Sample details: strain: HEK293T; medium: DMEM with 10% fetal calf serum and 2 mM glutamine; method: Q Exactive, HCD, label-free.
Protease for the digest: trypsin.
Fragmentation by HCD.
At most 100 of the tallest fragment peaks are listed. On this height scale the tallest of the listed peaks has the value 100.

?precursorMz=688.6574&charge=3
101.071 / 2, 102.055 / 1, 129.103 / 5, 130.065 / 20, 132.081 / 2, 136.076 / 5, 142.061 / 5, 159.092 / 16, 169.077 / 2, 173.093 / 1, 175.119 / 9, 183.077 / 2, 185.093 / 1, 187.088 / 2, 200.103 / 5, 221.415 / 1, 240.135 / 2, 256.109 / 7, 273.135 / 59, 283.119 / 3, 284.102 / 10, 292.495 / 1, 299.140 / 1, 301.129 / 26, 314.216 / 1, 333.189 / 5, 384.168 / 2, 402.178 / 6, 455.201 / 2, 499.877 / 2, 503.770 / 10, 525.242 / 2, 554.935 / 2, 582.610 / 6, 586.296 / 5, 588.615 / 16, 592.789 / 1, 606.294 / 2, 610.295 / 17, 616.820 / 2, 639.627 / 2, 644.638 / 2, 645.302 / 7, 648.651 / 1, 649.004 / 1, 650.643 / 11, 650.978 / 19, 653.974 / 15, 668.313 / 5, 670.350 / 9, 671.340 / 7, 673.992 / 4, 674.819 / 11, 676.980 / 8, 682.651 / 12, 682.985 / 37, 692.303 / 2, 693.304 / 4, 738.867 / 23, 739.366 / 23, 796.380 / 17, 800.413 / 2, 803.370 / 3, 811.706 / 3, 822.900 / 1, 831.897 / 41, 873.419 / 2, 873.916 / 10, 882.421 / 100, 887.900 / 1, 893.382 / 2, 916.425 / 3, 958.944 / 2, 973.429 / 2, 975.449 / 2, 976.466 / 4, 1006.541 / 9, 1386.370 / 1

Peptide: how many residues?
18 residues long.

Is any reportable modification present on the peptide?
Yes, the peptide is modified: carbamidomethylation on C14.

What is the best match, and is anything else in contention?
NWTADKEGLRAEAC(+57.02)ESAR, probability 99%

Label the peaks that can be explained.
175.119 (y1) | 333.189 (y3) | 693.304 (y6) | 893.382 (y8) | 525.242 (y9²⁺) | 610.295 (y11²⁺) | 674.819 (y12²⁺) | 738.867 (y13²⁺) | 796.380 (y14²⁺) | 831.897 (y15²⁺) | 554.935 (y15³⁺) | 882.421 (y16²⁺) | 588.615 (y16³⁺) | 650.643 (y17³⁺) | 301.129 (b2) | 402.178 (b3) | 586.296 (b10²⁺) | 822.900 (y15-H2O²⁺) | 873.419 (y16-H2O²⁺) | 873.916 (y16-NH3²⁺) | 283.119 (b2-H2O) | 284.102 (b2-NH3) | 384.168 (b3-H2O) | 455.201 (b4-H2O) | 273.135 (a2) | 682.651 (p-H2O³⁺) | 682.985 (p-NH3³⁺) | 173.093 (internal TA) | 102.055 (imm E) | 159.092 (imm W) | 650.978 (y17³⁺ 13C) | 739.366 (y13²⁺ 13C)